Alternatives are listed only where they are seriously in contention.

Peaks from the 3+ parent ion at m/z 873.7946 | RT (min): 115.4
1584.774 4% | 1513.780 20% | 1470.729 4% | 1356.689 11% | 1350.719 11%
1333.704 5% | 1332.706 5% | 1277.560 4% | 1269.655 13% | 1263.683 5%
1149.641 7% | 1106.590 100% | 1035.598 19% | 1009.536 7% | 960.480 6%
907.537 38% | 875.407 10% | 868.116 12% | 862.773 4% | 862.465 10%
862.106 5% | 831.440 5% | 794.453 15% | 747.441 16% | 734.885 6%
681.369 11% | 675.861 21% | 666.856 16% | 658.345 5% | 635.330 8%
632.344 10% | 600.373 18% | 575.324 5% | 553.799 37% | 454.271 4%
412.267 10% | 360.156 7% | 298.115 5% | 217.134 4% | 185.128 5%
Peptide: ALARPGDLIQNNSYPFDFPKVEK
Estimated probability: 0.99
Mods: none
Elemental formula: C120H183N31O35
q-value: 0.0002
Protein's organism: Drosophila melanogaster
Residues whose order the peaks leave open: A1-L2, A3-R4, P5-D7, P19-K23
Interpreted peaks: 185.128 -> b(2) | 360.156 -> int. PFD | 412.267 -> b(4) | 454.271 -> b(9)^2 | 553.799 -> y(9)^2 | 575.324 -> b(11)^2 | 600.373 -> y(5) | 632.344 -> b(12)^2 | 635.330 -> y(10)^2 | 666.856 -> b(13)-18^2 | 675.861 -> b(13)^2 | 681.369 -> b(7) | 747.441 -> y(6) | 794.453 -> b(8) | 862.465 -> y(7) | 868.116 -> precursor-17^3 | 907.537 -> b(9) | 1009.536 -> y(8) | 1035.598 -> b(10) | 1106.590 -> y(9) | 1149.641 -> b(11) | 1263.683 -> b(12) | 1269.655 -> y(10) | 1332.706 -> b(13)-18 | 1333.704 -> b(13)-18 13C | 1350.719 -> b(13) | 1356.689 -> y(11) | 1470.729 -> y(12) | 1513.780 -> b(14) | 1584.774 -> y(13)

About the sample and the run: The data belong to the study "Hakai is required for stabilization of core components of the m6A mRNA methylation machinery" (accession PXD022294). Species sampled: Drosophila melanogaster. Recorded for this sample: strain: S2R+; material: cells; silac mix: Hakai knockdown (heavy) vs lacZ control knockdown (light), forward. Enzyme: trypsin. Note that the data were acquired on Q Exactive Plus with HCD fragmentation.